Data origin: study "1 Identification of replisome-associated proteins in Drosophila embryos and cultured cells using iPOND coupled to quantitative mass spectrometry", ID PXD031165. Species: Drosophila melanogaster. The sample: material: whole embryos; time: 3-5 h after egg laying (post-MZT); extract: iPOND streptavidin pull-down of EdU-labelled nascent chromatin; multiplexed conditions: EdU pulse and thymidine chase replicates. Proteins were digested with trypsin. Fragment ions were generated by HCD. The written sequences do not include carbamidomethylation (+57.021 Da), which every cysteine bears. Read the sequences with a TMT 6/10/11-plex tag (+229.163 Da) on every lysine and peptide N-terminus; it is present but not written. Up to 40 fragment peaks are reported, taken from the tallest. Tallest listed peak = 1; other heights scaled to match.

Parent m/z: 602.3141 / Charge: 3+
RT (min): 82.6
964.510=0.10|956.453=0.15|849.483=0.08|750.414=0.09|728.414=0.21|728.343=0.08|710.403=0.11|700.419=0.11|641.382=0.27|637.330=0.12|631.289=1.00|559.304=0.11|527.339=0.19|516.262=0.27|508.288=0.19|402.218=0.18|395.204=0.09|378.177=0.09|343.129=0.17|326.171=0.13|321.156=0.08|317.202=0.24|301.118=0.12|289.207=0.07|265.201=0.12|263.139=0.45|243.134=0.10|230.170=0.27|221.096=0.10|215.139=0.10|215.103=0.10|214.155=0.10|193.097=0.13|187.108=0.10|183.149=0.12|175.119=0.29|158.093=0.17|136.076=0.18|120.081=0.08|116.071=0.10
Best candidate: GDNDPIDVIEIGYR
Confidence: confident
Could also be: -
Chemical formula: C76[13C]4H126N19[15N]O27; Calculated monoisotopic mass: 1803.9206 Da; Precursor error: -0.1 ppm; Matched intensity: 58%; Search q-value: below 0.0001; Order taken from the database: G1-D2, G12-Y13
Marked peaks:
imm(Y)	136.076
y1-NH3	158.093
y1	175.119
internal DV-CO	187.108
internal DV	215.103
internal IE-CO	215.139
cleaved tag	230.170
internal IE	243.134
y2-NH3	321.156
internal DPI	326.171
y3-NH3	378.177
y3	395.204
b2	402.218
y4	508.288
b3	516.262
b4	631.289
y5	637.330
b5	728.343
y6	750.414
y7	849.483
b7	956.453
y8	964.510